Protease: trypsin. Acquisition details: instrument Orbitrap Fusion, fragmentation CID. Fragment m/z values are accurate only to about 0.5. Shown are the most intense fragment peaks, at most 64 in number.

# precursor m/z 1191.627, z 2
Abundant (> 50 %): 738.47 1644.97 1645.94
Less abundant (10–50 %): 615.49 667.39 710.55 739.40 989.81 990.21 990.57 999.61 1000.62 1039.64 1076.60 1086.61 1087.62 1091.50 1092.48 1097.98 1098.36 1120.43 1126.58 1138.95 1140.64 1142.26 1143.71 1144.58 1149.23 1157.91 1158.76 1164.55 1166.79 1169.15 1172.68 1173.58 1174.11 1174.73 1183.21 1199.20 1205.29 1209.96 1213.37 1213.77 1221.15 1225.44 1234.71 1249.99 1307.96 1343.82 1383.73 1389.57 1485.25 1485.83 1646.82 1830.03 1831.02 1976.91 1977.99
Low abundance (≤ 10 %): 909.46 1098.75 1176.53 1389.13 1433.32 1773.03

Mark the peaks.
615.49  y(5)
667.39  b(4)
710.55  a(5)
738.47  b(5)
739.40  b(5) 13C
999.61  y(9)
1000.62  y(9) 13C
1039.64  b(8)
1086.61  y(10)
1126.58  b(9)
1143.71  y(11)
1144.58  y(11) 13C
1343.82  y(13)
1383.73  b(12)
1644.97  y(16)
1645.94  y(16) 13C
1773.03  y(18)
1830.03  y(19)
1831.02  y(19) 13C

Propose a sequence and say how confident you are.
[iTRAQ8plex]-TFGGAPGFSLGSPLSSPVFPR 99%

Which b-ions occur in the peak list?
b4, b5, b8, b9 and b12.

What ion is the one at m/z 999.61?
At m/z 999.61 the ion is y(9), which denotes the last 9 residues (PLSSPVFPR), charge 1+.